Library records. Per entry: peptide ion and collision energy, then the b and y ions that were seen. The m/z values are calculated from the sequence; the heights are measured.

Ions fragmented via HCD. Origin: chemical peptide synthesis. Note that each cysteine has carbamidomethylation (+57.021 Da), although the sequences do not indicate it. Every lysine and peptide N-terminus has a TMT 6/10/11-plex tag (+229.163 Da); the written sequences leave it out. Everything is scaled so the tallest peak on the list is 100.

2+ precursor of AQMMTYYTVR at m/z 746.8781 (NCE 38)
175.119 100 y1
274.187 16 y2
301.207 50 b1
375.235 10 y3
429.266 51 b2
538.298 10 y4
560.306 47 b3
691.347 41 b4
701.362 10 y5
792.395 69 b5
802.409 10 y6
933.450 16 y7
955.458 40 b6
1064.490 14 y8
1118.521 14 b7
1192.549 20 y9
1219.569 9 b8

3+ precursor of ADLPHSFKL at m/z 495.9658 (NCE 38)
301.207 2 b1
382.219 14 b5 2+
416.234 67 b2
425.735 10 b6 2+
430.763 5 y5 2+
479.290 4 y6 2+
489.360 17 y2
499.269 1 b7 2+
529.318 100 b3
626.371 11 b4
636.428 16 y3
723.460 36 y4
763.430 1 b5
860.519 6 y5
957.572 1 y6

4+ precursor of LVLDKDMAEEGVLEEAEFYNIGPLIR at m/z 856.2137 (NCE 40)
175.119 27 y1
288.203 4 y2
343.254 16 b1
442.323 7 b2
498.340 22 y4
555.361 37 y5
571.863 26 b6 2+
637.383 17 b7 2+
668.445 13 y6
670.434 11 b4
672.902 22 b8 2+
737.423 27 b9 2+
782.488 16 y7
801.944 27 b10 2+
830.455 100 b11 2+
879.989 54 b12 2+
936.531 16 b13 2+
945.552 20 y8
1001.053 14 b14 2+
1065.574 6 b15 2+
1092.620 12 y9
1221.663 8 y10
1292.700 5 y11

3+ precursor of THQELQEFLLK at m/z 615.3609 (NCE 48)
234.642 13 b2 2+
298.671 86 b3 2+
331.218 33 b1
363.193 100 b4 2+
376.276 71 y1
419.735 16 b5 2+
468.277 94 b2
483.764 7 b6 2+
489.360 60 y2
548.285 1 b7 2+
596.335 24 b3
602.444 19 y3
725.378 25 b4
749.512 8 y4
838.462 8 b5
878.555 3 y5
966.521 2 b6

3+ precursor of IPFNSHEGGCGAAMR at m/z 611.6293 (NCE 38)
175.119 23 y1
306.159 3 y2
343.254 85 b1
377.197 4 y3
440.307 3 b2
448.234 4 y4
463.258 8 b6 2+
505.255 8 y5
523.219 11 y10 2+
527.780 11 b7 2+
556.290 7 b8 2+
584.801 4 b9 2+
587.375 31 b3
623.756 3 y12 2+
664.816 3 b10 2+
665.286 7 y6
693.327 8 b11 2+
697.290 3 y13 2+
701.418 37 b4
722.307 15 y7
728.846 4 b12 2+
745.817 9 y14 2+
764.364 4 b13 2+
779.329 100 y8
788.450 59 b5
908.371 71 y9
1045.430 9 y10
1132.462 4 y11
1246.505 3 y12

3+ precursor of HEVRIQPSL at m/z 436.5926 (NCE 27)
132.102 9 y1
219.134 1 y2
248.639 1 b2 2+
298.174 2 b3 2+
316.187 6 y3
367.229 2 b1
376.224 4 b4 2+
432.766 3 b5 2+
496.796 100 b6 2+
545.322 1 b7 2+
588.838 38 b8 2+

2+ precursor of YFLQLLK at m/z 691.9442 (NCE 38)
376.276 100 y1
393.234 96 b1
489.360 61 y2
540.302 76 b2
602.444 55 y3
653.386 52 b3
730.502 37 y4
781.445 77 b4
843.586 37 y5
894.529 53 b5
990.655 41 y6
1007.613 27 b6

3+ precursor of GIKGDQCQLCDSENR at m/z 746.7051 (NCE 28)
175.119 6 y1
289.162 25 y2
465.295 100 b5 2+
505.237 38 y4
529.324 6 b6 2+
609.339 6 b7 2+
673.369 19 b8 2+
729.911 19 b9 2+
780.294 6 y6
809.926 12 b10 2+
867.439 56 b11 2+
975.477 19 b13 2+
976.462 6 y14 2+
1309.526 12 y10